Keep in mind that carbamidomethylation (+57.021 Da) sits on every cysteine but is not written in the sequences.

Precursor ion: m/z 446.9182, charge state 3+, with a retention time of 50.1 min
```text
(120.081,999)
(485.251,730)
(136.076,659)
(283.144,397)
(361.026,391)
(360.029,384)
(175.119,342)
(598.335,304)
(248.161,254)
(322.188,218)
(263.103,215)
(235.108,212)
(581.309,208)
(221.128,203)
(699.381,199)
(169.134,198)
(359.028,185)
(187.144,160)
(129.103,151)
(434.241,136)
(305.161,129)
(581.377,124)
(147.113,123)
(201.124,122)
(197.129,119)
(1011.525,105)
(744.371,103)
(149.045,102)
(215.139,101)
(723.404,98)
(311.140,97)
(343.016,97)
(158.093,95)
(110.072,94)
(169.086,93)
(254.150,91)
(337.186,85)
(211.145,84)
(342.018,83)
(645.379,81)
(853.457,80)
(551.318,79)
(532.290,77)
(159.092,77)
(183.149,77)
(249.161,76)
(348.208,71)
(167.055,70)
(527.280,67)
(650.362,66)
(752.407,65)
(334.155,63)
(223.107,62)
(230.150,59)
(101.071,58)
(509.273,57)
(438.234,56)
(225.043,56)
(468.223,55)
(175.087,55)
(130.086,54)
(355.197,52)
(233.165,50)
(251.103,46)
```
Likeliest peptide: LPVGTTATLYFR
Confidence: very strong, 99%
Could also be: -
PTMs: none
Calculated monoisotopic mass: 1337.7343 Da
Precursor mass error: -1.2 ppm
Cleavages seen: 6 of 11
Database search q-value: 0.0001
Taxon: Homo sapiens
Order taken from the database: L1-P2, V3-A7
Peaks accounted for: 175.12 y1 +R | 322.19 y2 +F | 485.25 y3 +Y | 598.34 y4 +L | 699.38 y5 +T | 211.15 b2 +LP | 158.09 y1-NH3 | 305.16 y2-NH3 | 468.22 y3-NH3 | 581.31 y4-NH3 | 752.41 y6-H2O | 853.46 y7-H2O | 1011.53 y9-H2O | 551.32 b6-H2O | 723.40 b8-H2O | 183.15 a2 | 169.13 internal PV-CO | 187.14 internal TL-CO | 197.13 internal PV | 215.14 internal TL | 254.15 internal PVG | 283.14 internal YF-CO | 311.14 internal YF | 355.20 internal PVGT | 527.28 internal PVGTTA | 120.08 imm F | 136.08 imm Y

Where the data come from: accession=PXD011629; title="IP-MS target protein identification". The protein sample was treated with trypsin for digestion. The technique used to fragment the peptides was HCD.